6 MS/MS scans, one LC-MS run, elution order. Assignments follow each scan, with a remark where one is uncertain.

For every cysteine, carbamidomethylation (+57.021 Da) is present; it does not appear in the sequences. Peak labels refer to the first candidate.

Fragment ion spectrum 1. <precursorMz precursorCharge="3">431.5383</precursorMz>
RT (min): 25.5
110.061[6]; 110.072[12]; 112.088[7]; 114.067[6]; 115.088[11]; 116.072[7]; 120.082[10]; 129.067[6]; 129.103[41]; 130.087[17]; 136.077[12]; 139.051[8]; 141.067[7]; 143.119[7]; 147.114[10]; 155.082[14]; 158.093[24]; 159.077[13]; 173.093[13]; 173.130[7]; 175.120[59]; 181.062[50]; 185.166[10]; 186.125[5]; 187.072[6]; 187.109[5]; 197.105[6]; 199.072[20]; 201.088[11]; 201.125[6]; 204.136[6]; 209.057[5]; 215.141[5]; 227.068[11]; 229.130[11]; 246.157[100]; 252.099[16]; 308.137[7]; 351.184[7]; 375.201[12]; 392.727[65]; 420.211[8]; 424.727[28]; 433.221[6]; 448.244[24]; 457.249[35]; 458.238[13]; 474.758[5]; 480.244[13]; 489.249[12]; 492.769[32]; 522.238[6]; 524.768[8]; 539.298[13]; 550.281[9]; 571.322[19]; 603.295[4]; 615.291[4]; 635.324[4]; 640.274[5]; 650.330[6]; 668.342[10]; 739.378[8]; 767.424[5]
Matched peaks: 175.12: y1 +R; 246.16: y2 +A; 375.20: y3 +E; 522.24: y4 +M(ox); 635.32: y5 +L; 424.73: y7 2+ +GR; 489.25: y8 2+ +E; 524.77: y9 2+ +A; 158.09: y1-NH3; 229.13: y2-NH3; 458.24: y4-CH4SO; 571.32: y5-CH4SO; 392.73: y7-CH4SO 2+; 457.25: y8-CH4SO 2+; 480.24: y8-H2O 2+; 492.77: y9-CH4SO 2+; 227.07: b2-H2O; 640.27: b6-H2O; 112.09: imm R-NH3
Possible identities:
- EDAEGRLM(ox)EAR [very high, 99%]
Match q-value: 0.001
Precursor neutral mass: 1291.593 Da

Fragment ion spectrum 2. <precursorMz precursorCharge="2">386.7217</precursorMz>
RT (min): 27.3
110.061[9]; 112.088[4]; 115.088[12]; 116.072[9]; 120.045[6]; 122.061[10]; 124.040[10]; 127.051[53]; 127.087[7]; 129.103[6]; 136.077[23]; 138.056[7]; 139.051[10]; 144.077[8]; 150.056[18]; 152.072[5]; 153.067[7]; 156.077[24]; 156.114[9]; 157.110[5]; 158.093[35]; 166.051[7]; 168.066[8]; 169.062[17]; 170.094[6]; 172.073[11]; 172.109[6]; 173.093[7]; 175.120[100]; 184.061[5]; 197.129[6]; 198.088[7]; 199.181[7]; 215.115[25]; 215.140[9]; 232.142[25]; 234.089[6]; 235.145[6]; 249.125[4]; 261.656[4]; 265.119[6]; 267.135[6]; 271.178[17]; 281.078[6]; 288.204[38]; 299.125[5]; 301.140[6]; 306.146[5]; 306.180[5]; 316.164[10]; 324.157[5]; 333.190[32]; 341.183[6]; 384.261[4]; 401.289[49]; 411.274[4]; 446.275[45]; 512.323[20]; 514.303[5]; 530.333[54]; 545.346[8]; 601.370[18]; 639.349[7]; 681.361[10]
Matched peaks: 175.12: y1 +R; 288.20: y2 +I; 401.29: y3 +L; 601.37: y5 +EA; 172.07: b2 +NG; 157.11: y1-H2O; 158.09: y1-NH3; 271.18: y2-NH3; 384.26: y3-NH3; 144.08: a2; 112.09: imm R-NH3
Possible identities:
- NGEALIR [very low, 25%]
- NGAELIR [very low, 15%]
- another sequence or form [low, 60%]
The peaks leave doubt about the order of one residue pair.
Precursor neutral mass: 771.429 Da

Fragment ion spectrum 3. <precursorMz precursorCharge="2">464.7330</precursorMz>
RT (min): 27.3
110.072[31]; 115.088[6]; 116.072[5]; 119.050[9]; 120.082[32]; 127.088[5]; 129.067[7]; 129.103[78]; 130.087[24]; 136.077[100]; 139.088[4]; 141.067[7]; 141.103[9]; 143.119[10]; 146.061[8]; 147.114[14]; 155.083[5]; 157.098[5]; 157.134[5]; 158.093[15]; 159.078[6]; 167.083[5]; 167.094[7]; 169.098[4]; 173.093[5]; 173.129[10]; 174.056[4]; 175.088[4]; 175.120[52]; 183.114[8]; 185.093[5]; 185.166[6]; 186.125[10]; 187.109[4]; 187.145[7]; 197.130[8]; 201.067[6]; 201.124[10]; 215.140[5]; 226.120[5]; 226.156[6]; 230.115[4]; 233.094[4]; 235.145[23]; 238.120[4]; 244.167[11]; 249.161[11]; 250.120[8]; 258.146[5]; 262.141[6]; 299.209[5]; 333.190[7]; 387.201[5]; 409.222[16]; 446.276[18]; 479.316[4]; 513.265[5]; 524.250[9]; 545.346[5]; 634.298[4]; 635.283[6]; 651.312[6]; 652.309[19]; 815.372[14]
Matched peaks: 175.12: y1 +R; 409.22: y3 +AY; 524.25: y4 +D; 652.31: y5 +Q; 815.37: y6 +Y; 158.09: y1-NH3; 634.30: y5-H2O; 635.28: y5-NH3; 387.20: b3-H2O; 249.16: a2; 136.08: imm Y
Possible identities:
- IYQDAYR [high, 90%]
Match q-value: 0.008
Precursor neutral mass: 927.451 Da

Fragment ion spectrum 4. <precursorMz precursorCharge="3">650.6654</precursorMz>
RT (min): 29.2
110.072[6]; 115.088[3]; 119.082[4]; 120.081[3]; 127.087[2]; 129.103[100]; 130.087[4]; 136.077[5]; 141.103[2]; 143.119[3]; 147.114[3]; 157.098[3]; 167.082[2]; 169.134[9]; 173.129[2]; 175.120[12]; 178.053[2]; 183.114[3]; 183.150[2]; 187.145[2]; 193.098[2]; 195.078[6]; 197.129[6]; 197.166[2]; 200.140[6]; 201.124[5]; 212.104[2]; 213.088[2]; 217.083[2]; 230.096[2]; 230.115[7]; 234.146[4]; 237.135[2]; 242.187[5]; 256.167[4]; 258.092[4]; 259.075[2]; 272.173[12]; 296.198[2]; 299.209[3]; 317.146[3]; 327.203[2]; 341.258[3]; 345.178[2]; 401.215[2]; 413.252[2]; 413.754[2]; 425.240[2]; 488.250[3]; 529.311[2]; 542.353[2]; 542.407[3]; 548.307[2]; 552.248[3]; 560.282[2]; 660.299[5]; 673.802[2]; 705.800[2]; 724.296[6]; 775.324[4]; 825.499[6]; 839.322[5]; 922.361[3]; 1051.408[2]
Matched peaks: 175.12: y1 +R; 212.10: y3 2+ +M(ox)T; 552.25: y4 +E; 724.30: y6 +GD; 839.32: y7 +D; 705.80: y12 2+; 242.19: b2 +IK; 341.26: b3 +V; 488.25: y4-CH4SO; 660.30: y6-CH4SO; 775.32: y7-CH4SO; 922.36: y8-CH4SO; 1051.41: y9-CH4SO; 673.80: y12-CH4SO 2+
Possible identities:
- IKVAKPVVEM(ox)DGDEM(ox)TR [high, 90%]
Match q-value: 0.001
Precursor neutral mass: 1948.974 Da
Likely co-fragmented peptide: TQSPCFGDDDPAKKEPR, 3+, precursor 649.97. Ions: 230.12: b2; 272.17: y2; 317.15: b3; 401.22: y3; 529.31: y4; 825.50: y7

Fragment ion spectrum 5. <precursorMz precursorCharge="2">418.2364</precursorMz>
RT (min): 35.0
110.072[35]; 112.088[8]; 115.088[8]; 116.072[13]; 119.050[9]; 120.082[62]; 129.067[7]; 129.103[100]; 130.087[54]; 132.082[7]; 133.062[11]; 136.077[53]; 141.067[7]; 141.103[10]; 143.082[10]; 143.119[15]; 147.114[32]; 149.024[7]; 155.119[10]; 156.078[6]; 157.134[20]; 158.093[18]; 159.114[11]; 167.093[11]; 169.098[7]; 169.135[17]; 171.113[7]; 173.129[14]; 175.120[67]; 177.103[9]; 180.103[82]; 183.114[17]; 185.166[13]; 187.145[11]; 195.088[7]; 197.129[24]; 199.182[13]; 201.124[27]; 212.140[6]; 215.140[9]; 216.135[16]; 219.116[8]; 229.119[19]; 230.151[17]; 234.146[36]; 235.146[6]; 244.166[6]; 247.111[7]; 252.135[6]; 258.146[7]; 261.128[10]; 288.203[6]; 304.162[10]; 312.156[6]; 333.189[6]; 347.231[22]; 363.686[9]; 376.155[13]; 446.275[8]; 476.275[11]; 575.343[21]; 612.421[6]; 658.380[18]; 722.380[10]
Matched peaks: 147.11: y1 +K; 234.15: y2 +S; 347.23: y3 +L; 476.28: y4 +E; 575.34: y5 +V; 722.38: y6 +M(ox); 261.13: b2 +LM(ox); 129.10: y1-H2O; 130.09: y1-NH3; 216.14: y2-H2O; 658.38: y6-CH4SO; 197.13: b2-CH4SO
Possible identities:
- LM(ox)VELSK [moderate, 65%]
- M(ox)LVELSK [very low, 20%]
- another sequence or form [very low, 15%]
Another sequence also explains some of the peaks.
Precursor neutral mass: 834.458 Da

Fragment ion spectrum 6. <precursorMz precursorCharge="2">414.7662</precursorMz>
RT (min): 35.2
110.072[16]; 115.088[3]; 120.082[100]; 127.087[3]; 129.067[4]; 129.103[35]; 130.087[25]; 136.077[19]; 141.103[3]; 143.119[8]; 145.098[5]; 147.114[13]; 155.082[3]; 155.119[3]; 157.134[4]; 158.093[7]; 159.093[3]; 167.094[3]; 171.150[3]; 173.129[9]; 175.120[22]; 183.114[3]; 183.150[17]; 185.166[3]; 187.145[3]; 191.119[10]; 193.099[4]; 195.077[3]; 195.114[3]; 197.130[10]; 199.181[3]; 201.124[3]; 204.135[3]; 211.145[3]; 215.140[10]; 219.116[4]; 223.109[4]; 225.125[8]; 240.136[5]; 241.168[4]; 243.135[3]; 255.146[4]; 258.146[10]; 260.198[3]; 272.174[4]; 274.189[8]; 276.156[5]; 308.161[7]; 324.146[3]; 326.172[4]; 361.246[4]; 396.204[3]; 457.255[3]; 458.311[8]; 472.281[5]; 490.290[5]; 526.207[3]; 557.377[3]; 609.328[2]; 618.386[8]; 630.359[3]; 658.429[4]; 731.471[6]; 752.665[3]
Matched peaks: 147.11: y1 +K; 276.16: y2 +E; 490.29: y4 +TL; 129.10: y1-H2O; 130.09: y1-NH3; 258.15: y2-H2O; 472.28: y4-H2O
Possible identities:
- KLPTLEK [low, 60%]
- another sequence or form [low, 40%]
Precursor neutral mass: 827.518 Da

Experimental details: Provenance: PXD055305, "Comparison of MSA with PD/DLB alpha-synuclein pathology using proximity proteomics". The origin of the sample is Homo sapiens. Conditions of this sample: material: post-mortem brain sections (striatum and midbrain, pooled); extract: streptavidin bead capture of BAR-biotinylated proteins. Digestion of the proteins employed trypsin. Instrument: Orbitrap Fusion; fragmentation: HCD.